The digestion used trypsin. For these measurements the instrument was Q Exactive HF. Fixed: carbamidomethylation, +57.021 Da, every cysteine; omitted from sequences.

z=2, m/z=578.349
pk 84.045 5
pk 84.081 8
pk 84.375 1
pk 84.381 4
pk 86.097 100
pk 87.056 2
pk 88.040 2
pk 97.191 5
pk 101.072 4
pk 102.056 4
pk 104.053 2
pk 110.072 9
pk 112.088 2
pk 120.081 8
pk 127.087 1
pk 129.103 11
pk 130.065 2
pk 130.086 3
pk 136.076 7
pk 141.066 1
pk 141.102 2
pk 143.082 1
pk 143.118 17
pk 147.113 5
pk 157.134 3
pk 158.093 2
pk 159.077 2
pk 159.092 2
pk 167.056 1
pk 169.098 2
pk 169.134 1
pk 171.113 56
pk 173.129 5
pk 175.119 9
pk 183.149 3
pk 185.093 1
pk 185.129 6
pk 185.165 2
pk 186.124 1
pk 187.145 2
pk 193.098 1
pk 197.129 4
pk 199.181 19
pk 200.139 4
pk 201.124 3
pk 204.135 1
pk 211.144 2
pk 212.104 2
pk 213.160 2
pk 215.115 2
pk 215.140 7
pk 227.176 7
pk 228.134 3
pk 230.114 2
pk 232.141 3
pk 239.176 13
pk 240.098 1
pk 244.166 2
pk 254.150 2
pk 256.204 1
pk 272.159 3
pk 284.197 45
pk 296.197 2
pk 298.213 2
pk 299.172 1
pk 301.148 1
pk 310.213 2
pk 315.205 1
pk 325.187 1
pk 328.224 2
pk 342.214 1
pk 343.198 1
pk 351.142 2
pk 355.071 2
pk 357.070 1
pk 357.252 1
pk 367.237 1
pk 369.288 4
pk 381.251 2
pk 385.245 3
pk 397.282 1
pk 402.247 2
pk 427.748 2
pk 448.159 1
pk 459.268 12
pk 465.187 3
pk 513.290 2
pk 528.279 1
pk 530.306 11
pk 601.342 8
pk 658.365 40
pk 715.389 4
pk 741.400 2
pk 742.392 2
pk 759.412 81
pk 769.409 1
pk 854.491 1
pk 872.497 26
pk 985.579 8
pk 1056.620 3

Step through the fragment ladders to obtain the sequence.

The uncharged mass of the precursor at m/z 578.349 (2+) is 1154.683 Da.

y series, C-terminal residue first, counted from water plus a proton (19.018):
y1 175.119: +156.101 = R
y2 232.141: +57.022 = G
y4 402.247: +170.106 = possibly A + V, or G + L/I (order not shown)
y? 530.306: +128.059 = possibly Q, or A + G (order not shown)
y? 601.342: +71.036 = A
y? 658.365: +57.023 = G
y? 759.412: +101.047 = T
y? 1056.620: +297.208 = a gap, not read here
Remainder from the last y ion to MH+: 99.07 = V

We read the b series from the N-terminus, starting from a proton (1.007):
b? 298.213: +297.206 = a gap, not read here
b? 397.282: +99.069 = V

Between the cleavages of b 298.213 and y 1056.620, by the precursor mass: 198.13 = possibly V + V

Sequence with mass gaps: V[gap 198.13]VTGA[gap 128.059][gap 170.106]GR.

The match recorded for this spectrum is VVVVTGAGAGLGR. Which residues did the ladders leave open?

VV accounts for the 198.13 gap (calc. 198.137).
GA accounts for the 128.059 gap (calc. 128.059).
GL accounts for the 170.106 gap (calc. 170.106).
The whole peptide comes to 1154.677 Da, against 1154.683 measured.

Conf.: firm
Peak assignments:
| m/z | ion |
|---|---|
| 86.097 | imm. L/I |
| 112.088 | imm. R-NH3 |
| 158.093 | y1-NH3 |
| 175.119 | y1 |
| 212.104 | internal TGA-H2O |
| 215.115 | y2-NH3 |
| 228.134 | internal GLG |
| 230.114 | internal TGA |
| 232.141 | y2 |
| 298.213 | b3 |
| 299.172 | internal GAGL |
| 369.288 | a4 |
| 397.282 | b4 |
| 402.247 | y4 |
| 530.306 | y6 |
| 601.342 | y7 |
| 658.365 | y8 |
| 741.400 | y9-H2O |
| 742.392 | y9-NH3 |
| 759.412 | y9 |
| 1056.620 | y12 |